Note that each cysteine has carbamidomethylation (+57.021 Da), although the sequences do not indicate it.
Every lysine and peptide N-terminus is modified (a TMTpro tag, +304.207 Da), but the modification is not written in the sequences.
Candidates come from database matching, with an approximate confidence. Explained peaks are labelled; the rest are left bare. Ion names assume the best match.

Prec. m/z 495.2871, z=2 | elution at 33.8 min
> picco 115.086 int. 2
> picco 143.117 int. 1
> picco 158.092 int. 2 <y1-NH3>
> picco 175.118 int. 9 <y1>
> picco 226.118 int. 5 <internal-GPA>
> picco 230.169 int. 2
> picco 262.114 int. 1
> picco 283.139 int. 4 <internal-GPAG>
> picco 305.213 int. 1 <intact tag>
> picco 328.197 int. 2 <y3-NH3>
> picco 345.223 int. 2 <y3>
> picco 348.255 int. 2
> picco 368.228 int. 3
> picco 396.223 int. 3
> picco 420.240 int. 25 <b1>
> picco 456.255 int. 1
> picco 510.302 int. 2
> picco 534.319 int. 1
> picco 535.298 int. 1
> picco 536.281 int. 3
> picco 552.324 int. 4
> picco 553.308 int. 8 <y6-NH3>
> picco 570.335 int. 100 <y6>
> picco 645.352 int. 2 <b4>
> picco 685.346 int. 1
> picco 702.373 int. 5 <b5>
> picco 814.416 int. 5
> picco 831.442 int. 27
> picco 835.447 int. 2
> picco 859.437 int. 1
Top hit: DGPAGLR
Probability correct: 85%
Modified residues: only the fixed ones; Monoisotopic mass: 988.5626 Da; Error: -3.0 ppm; Matched intensity: 72%; Cleavages seen: 4 of 6; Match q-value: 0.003; Observed mass: 988.560 Da; Order not shown by the fragments: G2-A4

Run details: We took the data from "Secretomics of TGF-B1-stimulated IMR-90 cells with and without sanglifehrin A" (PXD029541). Species sampled: Homo sapiens. Conditions of this sample: strain: IMR-90; material: lung fibroblast culture supernatant (secretome); method: TMT multiplexed, Orbitrap Fusion Lumos; extract: tryptic peptides. The sample was digested using trypsin.